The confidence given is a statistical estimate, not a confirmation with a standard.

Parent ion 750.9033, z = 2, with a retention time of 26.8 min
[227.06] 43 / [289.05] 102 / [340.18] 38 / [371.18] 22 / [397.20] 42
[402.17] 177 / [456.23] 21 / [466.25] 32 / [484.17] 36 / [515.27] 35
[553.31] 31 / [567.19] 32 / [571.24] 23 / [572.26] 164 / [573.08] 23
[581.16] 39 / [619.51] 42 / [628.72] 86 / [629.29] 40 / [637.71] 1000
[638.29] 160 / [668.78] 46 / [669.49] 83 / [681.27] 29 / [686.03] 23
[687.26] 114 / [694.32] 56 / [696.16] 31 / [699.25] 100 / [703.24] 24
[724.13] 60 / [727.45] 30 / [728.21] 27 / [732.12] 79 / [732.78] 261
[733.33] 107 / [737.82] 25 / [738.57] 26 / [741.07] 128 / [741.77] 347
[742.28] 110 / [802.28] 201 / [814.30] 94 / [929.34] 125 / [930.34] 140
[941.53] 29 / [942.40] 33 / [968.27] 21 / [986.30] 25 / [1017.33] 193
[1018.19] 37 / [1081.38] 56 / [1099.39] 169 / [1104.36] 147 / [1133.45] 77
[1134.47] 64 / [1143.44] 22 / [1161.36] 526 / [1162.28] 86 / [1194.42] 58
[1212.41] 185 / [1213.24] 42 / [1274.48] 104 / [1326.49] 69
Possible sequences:
  LLIGSSQDDGLINR, probability 99%
Modifications: none; Molecular formula: C63H109N19O23; Error: -1.5 ppm; Intensity explained: 76%; Bond coverage: 13 of 13; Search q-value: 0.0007; Organism: Homo sapiens; Neutral mass: 1499.792 Da; Specificity: one end was not made by the enzyme; Stretches of unproven order: none
Marked peaks:
  227.06 b2
  289.05 y2
  340.18 b3
  397.20 b4
  402.17 y3
  456.23 a5
  466.25 b5-H2O
  484.17 b5
  515.27 y4
  553.31 b6-H2O
  571.24 b6
  572.26 y5
  573.08 y5 M+1
  581.16 y11++
  628.72 y12-H2O++
  637.71 y12++
  681.27 b7-H2O
  687.26 y6
  694.32 y13++
  699.25 b7
  741.77 precursor-H2O++
  802.28 y7
  814.30 b8
  929.34 b9
  930.34 y8
  968.27 b10-H2O
  986.30 b10
  1017.33 y9
  1018.19 y9 M+1
  1081.38 b11-H2O
  1099.39 b11
  1104.36 y10
  1143.44 y11-H2O
  1161.36 y11
  1162.28 y11 M+1
  1194.42 b12-H2O
  1212.41 b12
  1213.24 b12 M+1
  1274.48 y12
  1326.49 b13

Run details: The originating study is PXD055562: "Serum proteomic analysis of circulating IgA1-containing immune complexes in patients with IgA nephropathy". The biological source of the sample is Homo sapiens. Cleaved with trypsin. Instrument for these spectra: LTQ Orbitrap Velos. Fragment m/z values are accurate only to about 0.5.